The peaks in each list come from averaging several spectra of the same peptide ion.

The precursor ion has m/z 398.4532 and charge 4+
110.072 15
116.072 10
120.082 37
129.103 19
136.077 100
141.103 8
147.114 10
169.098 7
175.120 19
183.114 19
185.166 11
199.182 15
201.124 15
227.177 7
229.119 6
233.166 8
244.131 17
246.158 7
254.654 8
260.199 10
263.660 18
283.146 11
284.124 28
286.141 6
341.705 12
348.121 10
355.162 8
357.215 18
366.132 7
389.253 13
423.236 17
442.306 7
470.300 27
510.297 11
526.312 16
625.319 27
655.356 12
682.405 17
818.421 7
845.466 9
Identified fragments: 175.120 y(1), 389.253 y(3), 526.312 y(4), 263.660 y(4)^2+, 682.405 y(6), 341.705 y(6)^2+, 845.466 y(7), 423.236 y(7)^2+, 229.119 b(2), 254.654 y(4)-H2O^2+, 201.124 a(2), 141.103 int. PA-CO, 169.098 int. PA, 284.124 int. PAD, 355.162 int. PADA, 110.072 immonium H, 136.077 immonium Y
Candidate: EVPADAYYGVHTLR [fairly confident, 90%]
Molecular formula: C72H107N19O22; Explained intensity: 50%; Bond coverage: 6 of 13; Order not fixed by the main ion series: E1-V2, P3-Y7, G9-V10, T12-L13

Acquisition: The sample was sourced from Escherichia coli. Fragmentation method: HCD.